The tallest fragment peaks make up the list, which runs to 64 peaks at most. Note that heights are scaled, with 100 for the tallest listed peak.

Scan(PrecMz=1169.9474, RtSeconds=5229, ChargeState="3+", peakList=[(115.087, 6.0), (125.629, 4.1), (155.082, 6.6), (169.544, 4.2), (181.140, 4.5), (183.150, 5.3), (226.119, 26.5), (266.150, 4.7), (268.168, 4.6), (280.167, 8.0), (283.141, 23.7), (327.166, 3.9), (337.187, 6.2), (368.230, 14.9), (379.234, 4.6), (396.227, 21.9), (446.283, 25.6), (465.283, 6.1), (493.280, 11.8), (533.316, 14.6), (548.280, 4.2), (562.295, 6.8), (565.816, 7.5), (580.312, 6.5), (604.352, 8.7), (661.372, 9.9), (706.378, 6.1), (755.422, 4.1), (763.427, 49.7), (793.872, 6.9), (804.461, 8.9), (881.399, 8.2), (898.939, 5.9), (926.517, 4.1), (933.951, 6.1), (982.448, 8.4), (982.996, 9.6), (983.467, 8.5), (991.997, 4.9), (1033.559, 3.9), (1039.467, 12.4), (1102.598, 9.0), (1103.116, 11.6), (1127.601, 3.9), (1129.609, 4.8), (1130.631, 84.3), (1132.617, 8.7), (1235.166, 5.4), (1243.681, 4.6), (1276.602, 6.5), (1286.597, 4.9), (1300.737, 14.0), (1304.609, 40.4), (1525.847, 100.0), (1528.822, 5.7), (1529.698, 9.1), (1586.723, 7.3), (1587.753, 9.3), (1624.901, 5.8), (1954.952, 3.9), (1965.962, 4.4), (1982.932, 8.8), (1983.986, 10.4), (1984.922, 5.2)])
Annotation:
y15 1525.847
y11 1130.631
y15++ 763.427
b13 1304.609
b3-H2O 226.119
y4 446.283
internal PQG 283.141
y5 533.316
y13 1300.737
b10 1039.467
internal PQGPL 493.280
b20-H2O++ 982.996
b15 1529.698
y22++ 1102.598
y8 804.461
y6 604.352
b20-NH3++ 983.467
b9 982.448
b8 881.399
y11++ 565.816
b16 1586.723
b16++ 793.872
internal GP 155.082
internal PQGPLS 580.312
b19-NH3++ 933.951
y14-NH3++ 706.378
b18++ 898.939
y16 1624.901
y25++ 1235.166
b13-H2O 1286.597
b20++ 991.997
y23-NH3++ 1129.609
internal PPA 266.150
y1 181.140
b20-NH3 1965.962
internal PPAPQG 548.280
y10 1033.559
internal PTQ 327.166
Peptide call: VSGEEELHTGPPAPQGPLSVPQGLPTQSLASPPAR(+6) - confident, 99%
Modified residues: a heavy SILAC label on R35
Molecular formula: C147[13C]6H245N43O51
Precursor mass error: +2.9 ppm
Intensity explained: 75%
Backbone bonds with an ion: 17 of 34
Precursor neutral mass: 3506.820 Da

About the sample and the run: Source organism: Homo sapiens. Experimental condition: strain: SNU-16; material: cells; health: stomach cancer; fraction: fraction 6. Enzyme: trypsin. The spectra come from Q Exactive, and fragmentation was by HCD.